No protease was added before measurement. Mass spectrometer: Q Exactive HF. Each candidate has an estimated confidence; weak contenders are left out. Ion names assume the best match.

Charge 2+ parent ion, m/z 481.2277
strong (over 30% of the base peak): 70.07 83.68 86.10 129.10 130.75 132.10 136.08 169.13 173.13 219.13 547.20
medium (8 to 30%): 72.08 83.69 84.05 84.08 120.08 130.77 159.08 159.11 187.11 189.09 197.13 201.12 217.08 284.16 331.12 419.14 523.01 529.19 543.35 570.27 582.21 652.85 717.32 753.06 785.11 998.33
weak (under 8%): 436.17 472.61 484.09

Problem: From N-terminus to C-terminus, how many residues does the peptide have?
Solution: It has 9 residues.

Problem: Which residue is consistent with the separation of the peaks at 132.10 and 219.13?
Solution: It works out to 87.03, which fits serine (S) (residue mass 87.03).

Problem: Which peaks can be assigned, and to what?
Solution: 132.10 (y1); 219.13 (y2); 217.08 (b2); 419.14 (b4); 547.20 (b5); 201.12 (y2-18); 529.19 (b5-18); 189.09 (a2); 159.11 (internal VS-28); 169.13 (internal PV-28); 187.11 (internal VS); 197.13 (internal PV); 284.16 (internal PVS); 331.12 (internal SDQ); 70.07 (immonium P); 72.08 (immonium V); 84.05 (immonium E-18); 86.10 (immonium L/I)

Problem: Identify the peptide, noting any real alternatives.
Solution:
1) SESDQPVSL, confident

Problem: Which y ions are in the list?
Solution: y1 and y2.

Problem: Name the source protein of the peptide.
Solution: Nuclear receptor-interacting protein 1 (NRIP1, P48552), residues 452 to 460.

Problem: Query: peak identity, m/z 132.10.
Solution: m/z 132.10, ion y1, the last residue (L), charge 1+.

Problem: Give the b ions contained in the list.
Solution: b2, b4 and b5.